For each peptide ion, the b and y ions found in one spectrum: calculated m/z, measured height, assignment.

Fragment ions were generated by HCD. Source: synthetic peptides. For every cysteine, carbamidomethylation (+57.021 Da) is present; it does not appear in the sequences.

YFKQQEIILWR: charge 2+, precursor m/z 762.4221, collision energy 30
175.119 17 y_1+
311.139 16 b_2+
361.198 17 y_2+
439.234 8 b_3+
474.282 26 y_3+
567.293 28 b_4+
587.366 24 y_4+
607.356 100 y_9++
680.890 22 y_10++
695.351 6 b_5+
700.450 24 y_5+
824.394 2 b_6+
829.493 34 y_6+
937.478 6 b_7+
957.552 75 y_7+
1050.562 9 b_8+
1085.610 92 y_8+
1163.646 2 b_9+
1213.705 28 y_9+

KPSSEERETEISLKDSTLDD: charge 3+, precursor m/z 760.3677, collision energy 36
134.045 20 y_1+
157.097 6 b_3++
226.155 41 b_2+
249.072 54 y_2+
362.156 9 y_3+
587.273 29 b_10++
643.815 6 b_11++
687.331 54 b_12++
743.873 61 b_13++
793.357 34 y_7+
807.920 17 b_14++
865.434 39 b_15++
943.448 10 b_8+
983.958 11 y_17++
993.474 27 y_9+
1027.474 50 y_18++
1076.000 100 y_19++
1173.538 10 b_10+
1486.738 21 b_13+

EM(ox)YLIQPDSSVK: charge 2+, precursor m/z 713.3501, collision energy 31
147.113 20 y_1+
246.181 2 y_2+
277.085 34 b_2+
333.213 4 y_3+
420.245 17 y_4+
440.149 26 b_3+
553.233 11 b_4+
632.325 100 y_6+
666.317 4 b_5+
760.384 27 y_7+
794.375 1 b_6+
873.468 52 y_8+
986.552 19 y_9+
1149.615 29 y_10+

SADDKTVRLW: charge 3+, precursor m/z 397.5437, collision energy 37
159.076 13 b_2+
205.097 11 y_1+
318.181 7 y_2+
401.750 3 y_6++
459.264 6 y_7++
474.282 15 y_3+
516.777 4 y_8++
573.351 40 y_4+
674.398 100 y_5+
802.493 17 y_6+
917.520 8 y_7+

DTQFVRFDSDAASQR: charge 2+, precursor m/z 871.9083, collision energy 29
175.119 14 y_1+
217.082 1 b_2+
303.178 1 y_2+
345.140 4 b_3+
390.210 2 y_3+
461.247 1 y_4+
492.209 5 b_4+
532.284 51 y_5+
576.773 1 y_10++
591.277 2 b_5+
606.270 2 b_10++
626.307 2 y_11++
641.789 1 b_11++
647.311 2 y_6+
699.842 2 y_12++
734.343 27 y_7+
747.378 3 b_6+
763.871 2 y_13++
814.395 100 y_14++
849.370 6 y_8+
894.447 2 b_7+
996.438 9 y_9+
1009.474 20 b_8+
1096.506 4 b_9+
1211.533 29 b_10+
1282.570 2 b_11+
1353.607 6 b_12+
1440.639 2 b_13+
1568.698 3 b_14+

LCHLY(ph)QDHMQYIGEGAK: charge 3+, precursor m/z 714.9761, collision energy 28
147.113 33 y_1+
218.150 9 y_2+
274.122 36 b_2+
275.171 32 y_3+
404.214 8 y_4+
411.181 47 b_3+
461.235 31 y_5+
524.265 9 b_4+
567.274 31 y_10++
574.223 52 b_8++
574.320 29 y_6+
639.743 31 b_9++
703.773 35 b_10++
737.383 43 y_7+
767.295 5 b_5+
785.304 32 b_11++
810.332 43 y_13++
865.441 47 y_8+
866.874 63 y_14++
935.403 100 y_15++
996.482 48 y_9+
1010.380 20 b_7+

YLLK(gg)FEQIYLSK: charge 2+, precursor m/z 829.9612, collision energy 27
147.113 15 y_1+
234.145 36 y_2+
277.155 65 b_2+
347.229 21 y_3+
510.292 30 y_4+
623.376 11 y_5+
632.377 35 b_4+
635.346 66 y_9++
691.888 89 y_10++
748.430 30 y_11++
751.435 14 y_6+
779.445 14 b_5+
880.477 35 y_7+
908.488 8 b_6+
1027.546 100 y_8+
1036.546 12 b_7+
1149.630 23 b_8+
1269.684 58 y_9+
1312.694 13 b_9+
1382.768 29 y_10+
1425.778 12 b_10+

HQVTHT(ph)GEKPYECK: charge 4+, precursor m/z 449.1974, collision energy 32
147.113 26 y_1+
266.125 34 b_2+
302.154 29 b_5++
307.143 61 y_2+
348.655 65 y_5++
365.193 29 b_3+
436.186 36 y_3+
466.241 48 b_4+
485.693 17 b_8++
505.734 22 y_8++
599.249 55 y_4+
696.302 100 y_5+
824.397 18 y_6+
1010.461 10 y_8+

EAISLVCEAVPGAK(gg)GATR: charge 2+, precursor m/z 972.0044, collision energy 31
175.119 2 y_1+
201.087 5 b_2+
276.167 1 y_2+
314.171 3 b_3+
401.203 7 b_4+
404.225 4 y_4+
514.287 5 b_5+
613.356 4 b_6+
646.363 3 y_5+
717.400 1 y_6+
773.386 2 b_7+
774.422 3 y_7+
871.474 100 y_8+
902.429 2 b_8+
970.543 15 y_9+
973.466 5 b_9+
1041.580 15 y_10+
1072.534 1 b_10+
1170.623 11 y_11+
1330.653 32 y_12+
1429.722 12 y_13+
1542.806 2 y_14+
1629.838 3 y_15+

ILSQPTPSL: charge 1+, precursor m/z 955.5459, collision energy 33
219.134 6 y_2+
227.175 26 b_2+
314.207 5 b_3+
316.187 100 y_3+
417.234 9 y_4+
442.266 5 b_4+
514.287 20 y_5+
539.319 2 b_5+
640.366 2 b_6+
642.346 1 y_6+

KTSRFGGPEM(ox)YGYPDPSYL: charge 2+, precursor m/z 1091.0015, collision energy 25
295.165 12 y_2+
479.250 100 y_4+
691.330 54 y_6+
745.840 12 b_13++
851.880 71 b_15++
854.393 8 y_7+
911.415 4 y_8+
943.923 17 b_17++
960.490 4 b_9+
1025.454 33 b_18++
1490.673 8 b_13+

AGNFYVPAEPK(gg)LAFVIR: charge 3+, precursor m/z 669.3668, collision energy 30
129.066 5 b_2+
175.119 5 y_1+
243.109 23 b_3+
288.203 2 y_2+
387.271 3 y_3+
390.177 8 b_4+
480.803 2 y_7++
529.329 77 y_8++
534.340 9 y_4+
553.241 6 b_5+
593.851 3 y_9++
605.377 15 y_5+
629.369 1 y_10++
652.309 5 b_6+
677.896 100 y_11++
718.461 13 y_6+
727.430 16 y_12++
808.962 1 y_13++
882.496 1 y_14++
949.441 1 b_9+
960.599 2 y_7+
1057.652 23 y_8+
1186.694 4 y_9+
1257.731 2 y_10+
1354.784 7 y_11+